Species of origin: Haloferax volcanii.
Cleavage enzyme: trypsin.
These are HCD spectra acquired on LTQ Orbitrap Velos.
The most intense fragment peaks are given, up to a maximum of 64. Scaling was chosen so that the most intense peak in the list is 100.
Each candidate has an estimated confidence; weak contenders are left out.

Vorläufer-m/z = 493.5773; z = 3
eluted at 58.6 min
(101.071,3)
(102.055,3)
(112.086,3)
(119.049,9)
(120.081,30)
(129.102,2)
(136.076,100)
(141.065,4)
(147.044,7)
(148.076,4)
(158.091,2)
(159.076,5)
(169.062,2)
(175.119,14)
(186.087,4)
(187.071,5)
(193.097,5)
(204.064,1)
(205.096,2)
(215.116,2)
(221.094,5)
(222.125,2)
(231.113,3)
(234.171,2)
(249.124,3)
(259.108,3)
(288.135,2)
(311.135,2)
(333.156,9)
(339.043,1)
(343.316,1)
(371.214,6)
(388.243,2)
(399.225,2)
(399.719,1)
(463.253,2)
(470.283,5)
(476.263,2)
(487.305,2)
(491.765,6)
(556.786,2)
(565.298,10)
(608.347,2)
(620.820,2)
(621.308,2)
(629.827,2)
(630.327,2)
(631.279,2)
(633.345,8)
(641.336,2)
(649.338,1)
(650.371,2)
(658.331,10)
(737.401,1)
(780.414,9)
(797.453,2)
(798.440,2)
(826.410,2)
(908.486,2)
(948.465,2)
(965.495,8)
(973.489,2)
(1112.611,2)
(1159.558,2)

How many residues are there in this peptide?
A total of 12 residues.

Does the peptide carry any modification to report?
Modifications to report: none.

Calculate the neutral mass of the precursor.
1477.710 Da; that is (m/z − 1.00728) times 3.

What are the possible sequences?
YGEFGQFYVGRR
Confidence: confident

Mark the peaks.
101.071  imm Q
102.055  imm E
112.086  imm R-NH3
120.081  imm F
136.076  imm Y
158.091  y1-NH3
159.076  internal GE-CO
169.062  internal GE-H2O
175.119  y1
186.087  internal GQ
187.071  internal GE
193.097  a2
205.096  internal FG
221.094  b2
333.156  internal FGQ
371.214  y3-NH3
388.243  y3
399.225  y6++
463.253  y7++
470.283  y4-NH3
476.263  internal YVGR
487.305  y4
491.765  y8++
556.786  y9-NH3++
565.298  y9++
620.820  y10-H2O++
621.308  y10-NH3++
629.827  y10++
630.327  y10++ iso1
633.345  y5-NH3
650.371  y5
658.331  y11++
780.414  y6-NH3
797.453  y6
908.486  y7-NH3
965.495  y8-NH3

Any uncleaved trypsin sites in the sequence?
Cleavage did not occur after R11; the total is 1.

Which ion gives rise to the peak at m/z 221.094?
m/z 221.094 represents b2, namely the first 2 residues (YG), charge 1+.